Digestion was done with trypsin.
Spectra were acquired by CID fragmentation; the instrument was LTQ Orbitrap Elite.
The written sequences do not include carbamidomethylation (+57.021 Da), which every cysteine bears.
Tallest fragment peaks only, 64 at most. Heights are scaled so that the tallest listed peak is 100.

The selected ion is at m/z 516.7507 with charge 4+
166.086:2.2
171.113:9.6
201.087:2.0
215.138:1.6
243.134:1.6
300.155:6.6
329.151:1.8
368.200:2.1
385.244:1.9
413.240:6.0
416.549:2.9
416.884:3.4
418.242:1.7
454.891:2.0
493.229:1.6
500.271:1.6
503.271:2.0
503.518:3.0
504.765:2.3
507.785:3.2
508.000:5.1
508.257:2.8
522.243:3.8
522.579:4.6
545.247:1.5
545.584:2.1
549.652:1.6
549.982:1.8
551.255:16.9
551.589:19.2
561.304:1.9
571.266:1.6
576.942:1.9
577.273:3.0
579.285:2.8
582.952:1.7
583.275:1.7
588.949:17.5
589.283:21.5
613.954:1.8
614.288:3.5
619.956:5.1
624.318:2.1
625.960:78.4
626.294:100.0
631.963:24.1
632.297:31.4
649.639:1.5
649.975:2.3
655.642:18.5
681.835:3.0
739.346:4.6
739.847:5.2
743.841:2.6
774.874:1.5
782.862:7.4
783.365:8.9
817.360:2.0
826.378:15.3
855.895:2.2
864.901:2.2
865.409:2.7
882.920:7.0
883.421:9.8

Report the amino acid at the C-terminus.
F = phenylalanine.

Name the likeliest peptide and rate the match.
VAELSSDDFHLDRHLYF, probability 99%

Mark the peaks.
y1 (166.086), b2 (171.113), b3 (300.155), y2 (329.151), y5(2+) (368.200), a4 (385.244), b4 (413.240), y9(3+) (416.549), y9(3+)+i (416.884), y10(3+) (454.891), y11(3+) (493.229), b5 (500.271), y12(3+) (522.243), y12(3+)+i (522.579), y14(3+) (588.949), y14(3+)+i (589.283), y9(2+) (624.318), y15(3+) (631.963), y15(3+)+i (632.297), y16(3+) (655.642), y10(2+) (681.835), y11(2+) (739.346), y11(2+)+i (739.847), y12(2+) (782.862), y12(2+)+i (783.365), b8 (817.360), y13(2+) (826.378), y14(2+) (882.920), y14(2+)+i (883.421)

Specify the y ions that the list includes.
y1, y2, y5, y9, y10, y11, y12, y13, y14, y15 and y16.

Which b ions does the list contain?
b2, b3, b4, b5 and b8.

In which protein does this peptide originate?
Golgi apparatus protein 1 (Glg1, Q61543), residues 294 to 310.

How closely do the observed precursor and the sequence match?
m/z (calc) = 516.7510; error = -0.6 ppm.